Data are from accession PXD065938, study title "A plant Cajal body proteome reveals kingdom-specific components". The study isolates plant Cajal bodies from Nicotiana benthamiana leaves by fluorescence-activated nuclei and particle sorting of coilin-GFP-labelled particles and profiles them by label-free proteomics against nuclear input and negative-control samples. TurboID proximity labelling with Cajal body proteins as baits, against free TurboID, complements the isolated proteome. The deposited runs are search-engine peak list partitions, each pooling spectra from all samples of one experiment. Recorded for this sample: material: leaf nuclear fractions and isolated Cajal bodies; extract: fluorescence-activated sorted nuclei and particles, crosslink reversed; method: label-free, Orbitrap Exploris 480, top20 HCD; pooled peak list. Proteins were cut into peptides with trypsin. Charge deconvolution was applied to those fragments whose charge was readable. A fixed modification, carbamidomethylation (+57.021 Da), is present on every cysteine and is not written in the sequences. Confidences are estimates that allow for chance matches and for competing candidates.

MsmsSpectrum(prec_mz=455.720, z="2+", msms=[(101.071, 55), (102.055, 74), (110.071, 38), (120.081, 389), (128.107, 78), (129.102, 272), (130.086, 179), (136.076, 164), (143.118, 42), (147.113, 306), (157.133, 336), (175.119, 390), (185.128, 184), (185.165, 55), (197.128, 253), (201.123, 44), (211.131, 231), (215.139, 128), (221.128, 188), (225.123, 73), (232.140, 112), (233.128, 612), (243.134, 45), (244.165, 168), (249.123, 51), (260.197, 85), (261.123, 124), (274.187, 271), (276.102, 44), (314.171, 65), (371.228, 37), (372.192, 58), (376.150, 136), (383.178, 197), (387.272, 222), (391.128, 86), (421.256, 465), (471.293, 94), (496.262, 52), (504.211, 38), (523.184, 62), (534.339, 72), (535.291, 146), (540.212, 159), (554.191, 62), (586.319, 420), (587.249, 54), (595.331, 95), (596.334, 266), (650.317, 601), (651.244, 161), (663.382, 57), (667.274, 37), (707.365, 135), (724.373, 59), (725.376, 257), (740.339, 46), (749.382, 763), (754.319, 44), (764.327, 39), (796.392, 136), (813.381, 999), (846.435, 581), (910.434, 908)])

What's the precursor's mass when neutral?
909.425 Da, from (m/z − 1.00728) × 2.

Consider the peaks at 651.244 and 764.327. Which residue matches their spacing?
They sit 113.083 apart, and that matches leucine or isoleucine (L/I) (residue mass 113.084).

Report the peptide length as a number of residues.
7 residues long.

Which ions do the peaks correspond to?
101.071 is Imm-Q, 129.102 is y1-H2O, 130.086 is y1-NH3, 136.076 is Imm-Y, 147.113 is y1, 233.128 is a2, 260.197 is y2, 261.123 is b2, 371.228 is y3-NH3, 376.150 is b3, 391.128 is int. DM(+15.99)Q, 471.293 is y4-CH4SO, 504.211 is int. DM(+15.99)QL, 523.184 is b4, 535.291 is y4, 554.191 is int. YDM(+15.99)Q, 586.319 is y5-CH4SO, 587.249 is b5-CH4SO, 650.317 is y5, 651.244 is b5, 749.382 is y6-CH4SO, 764.327 is b6, 813.381 is y6, 910.434 is precursor

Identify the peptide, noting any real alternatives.
PYDM(+15.99)QLK
Probability: 99%